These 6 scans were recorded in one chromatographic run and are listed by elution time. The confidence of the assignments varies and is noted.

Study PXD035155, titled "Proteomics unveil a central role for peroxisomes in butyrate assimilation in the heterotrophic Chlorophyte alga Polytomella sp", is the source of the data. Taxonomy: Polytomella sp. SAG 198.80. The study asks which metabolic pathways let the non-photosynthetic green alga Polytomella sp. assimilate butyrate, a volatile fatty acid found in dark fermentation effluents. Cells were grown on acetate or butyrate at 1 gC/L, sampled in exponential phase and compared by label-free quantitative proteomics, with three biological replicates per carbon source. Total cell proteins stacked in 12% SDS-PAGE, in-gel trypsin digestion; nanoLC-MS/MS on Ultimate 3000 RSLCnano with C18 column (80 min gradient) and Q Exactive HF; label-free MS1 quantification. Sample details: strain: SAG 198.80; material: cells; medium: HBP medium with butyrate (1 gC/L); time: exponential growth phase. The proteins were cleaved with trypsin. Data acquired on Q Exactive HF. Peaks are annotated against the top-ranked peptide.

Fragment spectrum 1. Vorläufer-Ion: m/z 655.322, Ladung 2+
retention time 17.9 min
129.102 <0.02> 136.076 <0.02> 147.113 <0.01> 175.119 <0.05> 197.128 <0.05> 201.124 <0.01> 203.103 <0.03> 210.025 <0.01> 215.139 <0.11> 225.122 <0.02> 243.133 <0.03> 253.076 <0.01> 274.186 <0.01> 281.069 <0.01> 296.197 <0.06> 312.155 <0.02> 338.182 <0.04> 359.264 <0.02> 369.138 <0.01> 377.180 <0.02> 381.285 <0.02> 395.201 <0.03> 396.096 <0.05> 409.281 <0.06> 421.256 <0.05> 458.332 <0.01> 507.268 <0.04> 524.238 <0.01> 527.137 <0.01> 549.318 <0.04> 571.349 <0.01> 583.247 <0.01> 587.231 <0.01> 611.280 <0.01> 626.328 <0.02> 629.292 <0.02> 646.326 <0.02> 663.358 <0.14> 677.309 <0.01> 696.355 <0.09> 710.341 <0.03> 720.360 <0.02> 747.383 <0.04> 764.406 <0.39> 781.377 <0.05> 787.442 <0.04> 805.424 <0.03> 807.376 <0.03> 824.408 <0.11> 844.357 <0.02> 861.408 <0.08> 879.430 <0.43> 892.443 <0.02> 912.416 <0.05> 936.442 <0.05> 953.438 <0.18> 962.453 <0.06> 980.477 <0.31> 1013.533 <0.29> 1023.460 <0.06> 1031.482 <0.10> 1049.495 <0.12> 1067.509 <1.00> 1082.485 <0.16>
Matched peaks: y1 = 175.12, y2 = 274.19, y3 = 421.26, y4 = 549.32, y5 = 663.36, y6 = 764.41, y7 = 879.43, y8 = 980.48, y9 = 1067.51, b2 = 243.13, y6-17 = 747.38, y9-18 = 1049.50, b2-18 = 225.12, b3-18 = 312.16, a2 = 215.14, LS internal = 201.12
Sequences that fit:
1. ELSTDTNQFVR 99%
Modified residues: none
Intensity explained: 57%
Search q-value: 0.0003
Source protein: TOG domain-containing protein (PPAR00522_LOCUS3830, A0A7S0Y9B7)
Stretches of unproven order: E1-L2

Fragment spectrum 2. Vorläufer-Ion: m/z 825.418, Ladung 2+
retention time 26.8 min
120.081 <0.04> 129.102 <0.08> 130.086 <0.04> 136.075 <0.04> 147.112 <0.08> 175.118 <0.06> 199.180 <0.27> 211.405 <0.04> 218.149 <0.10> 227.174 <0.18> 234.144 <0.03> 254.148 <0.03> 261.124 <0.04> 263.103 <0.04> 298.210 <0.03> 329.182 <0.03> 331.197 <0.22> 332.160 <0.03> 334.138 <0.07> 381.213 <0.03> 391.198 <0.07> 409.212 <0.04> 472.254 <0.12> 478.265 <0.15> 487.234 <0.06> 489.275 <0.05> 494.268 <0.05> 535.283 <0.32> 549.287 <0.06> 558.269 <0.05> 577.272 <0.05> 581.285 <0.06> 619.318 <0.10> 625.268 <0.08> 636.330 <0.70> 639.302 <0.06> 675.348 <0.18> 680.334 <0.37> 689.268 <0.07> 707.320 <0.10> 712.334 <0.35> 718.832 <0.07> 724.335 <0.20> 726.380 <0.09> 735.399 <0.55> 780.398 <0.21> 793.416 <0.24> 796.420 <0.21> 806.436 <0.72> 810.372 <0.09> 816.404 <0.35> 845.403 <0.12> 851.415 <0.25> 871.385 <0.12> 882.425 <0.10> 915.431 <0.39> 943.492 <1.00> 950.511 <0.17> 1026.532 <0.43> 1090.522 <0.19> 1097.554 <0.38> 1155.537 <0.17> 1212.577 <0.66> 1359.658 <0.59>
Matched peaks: y1 = 147.11, y2 = 218.15, y3 = 381.21, y4 = 478.27, y5 = 535.28, y6 = 636.33, y7 = 735.40, y8 = 806.44, y9 = 943.49, y9(2+) = 472.25, y10 = 1090.52, y11(2+) = 581.29, y13(2+) = 712.33, b2 = 227.17, b4 = 489.28, b8 = 915.43, b10(2+) = 558.27, y1-18 = 129.10, y1-17 = 130.09, y10-64 = 1026.53, y11-64(2+) = 549.29, y13-64 = 1359.66, y13-64(2+) = 680.33, b7-64 = 780.40, b9-64 = 950.51, b10-18 = 1097.55, a2 = 199.18, p-64(2+) = 793.42, p-18(2+) = 816.40, PY internal = 261.12, FD internal = 263.10, AVTG internal = 329.18, PYA internal = 332.16, FDA internal = 334.14, F immonium = 120.08, Y immonium = 136.08
Sequences that fit:
1. LIFDAM[Oxidation]HAVTGPYAK 99%
Modified residues: oxidation on M6
Intensity explained: 72%
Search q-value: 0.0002
Source protein: Phosphoglucomutase (A6XGS3)
Stretches of unproven order: F3-D4

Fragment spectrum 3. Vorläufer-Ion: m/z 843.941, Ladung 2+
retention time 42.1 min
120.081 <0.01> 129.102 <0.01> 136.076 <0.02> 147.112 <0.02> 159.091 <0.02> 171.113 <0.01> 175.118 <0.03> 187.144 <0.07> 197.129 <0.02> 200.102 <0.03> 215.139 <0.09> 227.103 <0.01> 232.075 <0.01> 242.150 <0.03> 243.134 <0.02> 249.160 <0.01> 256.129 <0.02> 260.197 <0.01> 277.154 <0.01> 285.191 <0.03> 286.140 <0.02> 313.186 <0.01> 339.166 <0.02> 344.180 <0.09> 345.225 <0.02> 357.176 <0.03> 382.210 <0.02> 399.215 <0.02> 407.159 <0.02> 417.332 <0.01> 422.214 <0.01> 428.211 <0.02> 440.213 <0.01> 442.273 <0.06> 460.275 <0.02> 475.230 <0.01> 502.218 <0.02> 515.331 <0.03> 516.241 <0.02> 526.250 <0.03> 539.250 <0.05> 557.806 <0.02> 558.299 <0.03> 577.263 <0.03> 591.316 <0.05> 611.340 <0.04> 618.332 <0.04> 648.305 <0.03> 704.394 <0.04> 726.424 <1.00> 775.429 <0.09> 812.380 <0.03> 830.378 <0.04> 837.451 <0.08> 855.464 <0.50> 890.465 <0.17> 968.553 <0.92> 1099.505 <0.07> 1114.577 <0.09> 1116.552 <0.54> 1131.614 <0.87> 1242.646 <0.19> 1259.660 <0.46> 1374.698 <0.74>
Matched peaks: y1 = 175.12, y3 = 345.23, y5 = 515.33, y7 = 726.42, y8 = 855.46, y9 = 968.55, y10 = 1131.61, y11 = 1259.66, y12 = 1374.70, b3 = 200.10, b4 = 313.19, b5 = 428.21, y8-18 = 837.45, y10-17 = 1114.58, y11-17 = 1242.65, b6-17 = 539.25, a4 = 285.19, GL internal = 171.11, LE-28 internal = 215.14, EP internal = 227.10, AGL internal = 242.15, LE internal = 243.13, YL-28 internal = 249.16, YL internal = 277.15, GLD internal = 286.14, LDQ internal = 357.18, PNGL internal = 382.21, Y immonium = 136.08
Sequences that fit:
1. AAGLDQYLEPNGLGLR 99%
Modified residues: none
Intensity explained: 75%
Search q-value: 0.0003
Stretches of unproven order: A1-G3, P10-N11, G12-L13, G14-L15

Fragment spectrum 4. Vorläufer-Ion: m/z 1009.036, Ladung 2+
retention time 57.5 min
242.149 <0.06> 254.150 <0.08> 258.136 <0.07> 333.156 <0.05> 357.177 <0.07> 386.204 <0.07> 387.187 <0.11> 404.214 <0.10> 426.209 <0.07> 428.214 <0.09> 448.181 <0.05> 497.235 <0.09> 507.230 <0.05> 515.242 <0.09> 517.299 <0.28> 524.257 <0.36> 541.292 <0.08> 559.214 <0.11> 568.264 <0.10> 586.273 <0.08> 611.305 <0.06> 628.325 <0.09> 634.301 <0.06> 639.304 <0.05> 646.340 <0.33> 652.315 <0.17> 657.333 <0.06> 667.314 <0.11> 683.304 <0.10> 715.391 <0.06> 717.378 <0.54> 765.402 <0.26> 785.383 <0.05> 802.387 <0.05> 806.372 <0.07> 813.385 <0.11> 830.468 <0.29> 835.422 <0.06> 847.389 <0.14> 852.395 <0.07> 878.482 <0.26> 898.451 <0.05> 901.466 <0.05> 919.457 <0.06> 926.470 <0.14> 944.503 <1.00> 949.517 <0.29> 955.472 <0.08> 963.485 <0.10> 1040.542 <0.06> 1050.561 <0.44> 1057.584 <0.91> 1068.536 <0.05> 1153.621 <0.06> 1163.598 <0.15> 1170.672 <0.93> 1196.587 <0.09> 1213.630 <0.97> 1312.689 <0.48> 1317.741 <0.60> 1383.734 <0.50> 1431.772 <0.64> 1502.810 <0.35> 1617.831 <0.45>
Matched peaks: y3 = 404.21, y4 = 517.30, y5 = 646.34, y6 = 717.38, y7 = 830.47, y8 = 944.50, y9 = 1057.58, y10 = 1170.67, y11 = 1317.74, y12 = 1431.77, y13 = 1502.81, y14 = 1617.83, b5 = 515.24, b6 = 586.27, b8 = 847.39, y3-18 = 386.20, y3-17 = 387.19, y5-18 = 628.33, y9-17 = 1040.54, b3-18 = 254.15, b5-18 = 497.24, b6-18 = 568.26, b7-17 = 683.30, LQ internal = 242.15, ANF internal = 333.16, LQD internal = 357.18, LQDA internal = 428.21, DANF internal = 448.18
Sequences that fit:
1. ASLQDANFLINLAELQEK 99%
Modified residues: none
Intensity explained: 57%
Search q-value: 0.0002
Source protein: ACT domain-containing protein (PPAR00522_LOCUS12570, A0A7S0V0Y4)
Stretches of unproven order: A1-Q4, Q16-K18

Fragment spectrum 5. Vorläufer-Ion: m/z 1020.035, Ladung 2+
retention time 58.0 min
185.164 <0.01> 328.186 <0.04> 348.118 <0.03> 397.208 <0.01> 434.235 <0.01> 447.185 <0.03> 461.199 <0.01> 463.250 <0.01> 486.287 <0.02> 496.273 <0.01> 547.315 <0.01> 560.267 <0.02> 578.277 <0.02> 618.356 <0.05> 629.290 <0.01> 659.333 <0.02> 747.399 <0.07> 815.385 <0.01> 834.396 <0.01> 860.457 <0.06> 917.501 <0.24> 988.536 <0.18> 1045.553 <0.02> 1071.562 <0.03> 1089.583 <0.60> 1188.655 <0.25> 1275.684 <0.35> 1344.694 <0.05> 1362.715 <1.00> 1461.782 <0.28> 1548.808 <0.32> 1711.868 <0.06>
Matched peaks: y4 = 434.24, y5 = 547.32, y6 = 618.36, y7 = 747.40, y9 = 917.50, y10 = 988.54, y11 = 1089.58, y12 = 1188.66, y13 = 1275.68, y14 = 1362.72, y15 = 1461.78, y16 = 1548.81, y17 = 1711.87, b3 = 328.19, b5 = 578.28, y11-18 = 1071.56, y14-18 = 1344.69, b5-18 = 560.27, b6-18 = 659.33, a2 = 185.16
Sequences that fit:
1. LVDYSVSSVTAGIEALASTR 99%
Modified residues: none
Intensity explained: 94%
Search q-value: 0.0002
Source protein: 2-isopropylmalate synthase (PPAR00522_LOCUS18002, A0A7S0VD69)
Stretches of unproven order: L1-D3, G12-I13, A17-R20

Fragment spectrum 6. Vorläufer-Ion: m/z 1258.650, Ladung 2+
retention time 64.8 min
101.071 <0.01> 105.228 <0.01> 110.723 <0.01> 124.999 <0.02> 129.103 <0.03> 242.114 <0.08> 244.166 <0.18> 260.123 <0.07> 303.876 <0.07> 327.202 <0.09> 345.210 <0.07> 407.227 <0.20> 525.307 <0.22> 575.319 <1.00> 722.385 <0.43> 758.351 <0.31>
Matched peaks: y2 = 244.17, y3 = 407.23, y5 = 575.32, y6 = 722.39, b3 = 260.12, y1-18 = 129.10, b3-18 = 242.11, b6-18 = 525.31
Sequences that fit:
1. TTGLLGVTASVMNC[Carbamidomethyl]YLLFPAYPK 60%